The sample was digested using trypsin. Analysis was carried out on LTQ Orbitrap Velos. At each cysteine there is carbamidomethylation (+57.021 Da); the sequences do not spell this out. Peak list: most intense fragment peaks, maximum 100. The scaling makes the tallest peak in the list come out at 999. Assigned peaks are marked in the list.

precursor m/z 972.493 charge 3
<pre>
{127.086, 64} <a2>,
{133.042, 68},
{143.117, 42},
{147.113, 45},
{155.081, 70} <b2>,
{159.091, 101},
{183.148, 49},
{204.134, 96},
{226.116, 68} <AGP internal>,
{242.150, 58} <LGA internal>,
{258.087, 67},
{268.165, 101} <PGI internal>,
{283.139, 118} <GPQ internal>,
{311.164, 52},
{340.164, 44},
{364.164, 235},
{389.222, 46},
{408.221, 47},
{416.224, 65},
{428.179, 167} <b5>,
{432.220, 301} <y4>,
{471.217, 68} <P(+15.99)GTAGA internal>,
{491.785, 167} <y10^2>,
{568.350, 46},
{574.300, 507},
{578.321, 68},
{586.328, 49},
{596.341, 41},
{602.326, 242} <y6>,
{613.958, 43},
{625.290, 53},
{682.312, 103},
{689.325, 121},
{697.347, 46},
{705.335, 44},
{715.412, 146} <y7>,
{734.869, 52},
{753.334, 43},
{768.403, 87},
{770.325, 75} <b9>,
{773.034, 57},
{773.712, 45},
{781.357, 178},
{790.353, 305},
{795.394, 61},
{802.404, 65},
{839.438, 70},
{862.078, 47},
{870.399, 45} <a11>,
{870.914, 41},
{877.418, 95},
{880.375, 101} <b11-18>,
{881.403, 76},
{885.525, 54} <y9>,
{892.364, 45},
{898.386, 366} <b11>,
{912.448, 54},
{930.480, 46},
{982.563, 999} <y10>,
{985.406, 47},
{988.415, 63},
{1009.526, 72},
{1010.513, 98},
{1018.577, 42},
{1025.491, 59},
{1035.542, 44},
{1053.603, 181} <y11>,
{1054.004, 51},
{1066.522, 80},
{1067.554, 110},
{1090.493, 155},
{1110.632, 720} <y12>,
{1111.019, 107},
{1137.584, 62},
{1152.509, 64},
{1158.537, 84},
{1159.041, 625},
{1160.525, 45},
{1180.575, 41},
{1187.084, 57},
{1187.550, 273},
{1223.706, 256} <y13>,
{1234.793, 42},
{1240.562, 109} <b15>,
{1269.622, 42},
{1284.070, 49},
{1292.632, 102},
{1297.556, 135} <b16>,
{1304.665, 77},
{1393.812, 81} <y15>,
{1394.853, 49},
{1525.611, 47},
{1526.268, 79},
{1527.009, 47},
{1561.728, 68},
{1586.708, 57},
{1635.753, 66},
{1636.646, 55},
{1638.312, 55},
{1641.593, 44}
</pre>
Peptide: GPSGEP(+15.99)GTAGAP(+15.99)GTAGPQGLLGAPGILGLP(+15.99)GSR
ID confidence: 35%
Measured neutral mass: 2914.457 Da